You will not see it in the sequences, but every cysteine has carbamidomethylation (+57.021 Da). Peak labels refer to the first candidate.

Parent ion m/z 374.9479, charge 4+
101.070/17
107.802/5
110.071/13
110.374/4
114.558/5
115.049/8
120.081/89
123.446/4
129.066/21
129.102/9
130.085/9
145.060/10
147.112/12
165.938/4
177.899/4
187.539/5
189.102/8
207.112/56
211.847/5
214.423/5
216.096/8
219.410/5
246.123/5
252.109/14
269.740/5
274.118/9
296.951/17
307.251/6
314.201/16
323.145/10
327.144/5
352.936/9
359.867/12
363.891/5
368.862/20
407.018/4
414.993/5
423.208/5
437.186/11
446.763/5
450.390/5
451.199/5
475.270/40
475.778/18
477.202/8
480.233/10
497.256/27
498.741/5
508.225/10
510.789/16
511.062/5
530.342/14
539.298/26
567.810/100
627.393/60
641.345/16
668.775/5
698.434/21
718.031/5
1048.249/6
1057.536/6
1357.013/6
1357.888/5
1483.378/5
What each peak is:
  101.070 a2
  110.071 imm(H)
  115.049 internal GG
  120.081 imm(F)
  129.066 b2
  129.102 y1-18
  130.085 y1-17
  145.060 internal GS
  147.112 y1
  216.096 b3
  252.109 internal GGH
  314.201 y6^2
  323.145 internal AGGH
  359.867 y12^3
  446.763 y9^2
  475.270 y10^2
  477.202 b6
  510.789 y11^2
  530.342 y5
  539.298 y12^2
  567.810 y13^2
  627.393 y6
  641.345 y14^2
  698.434 y7
Match: AGSFGGAGGHAPGVARK
Probability: 99%
Mods: none
Formula: C64H101N23O19
Theoretical neutral mass: 1495.7644 Da
Precursor error: -1.3 ppm
Matched intensity: 62%
Backbone bonds with an ion: 11 of 16
Taxon: Homo sapiens
Observed mass: 1495.762 Da
Order taken from the database: A1-G2, G9-H10, G13-R16

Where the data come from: The sample material stems from Homo sapiens. MS2 fragmentation method: HCD.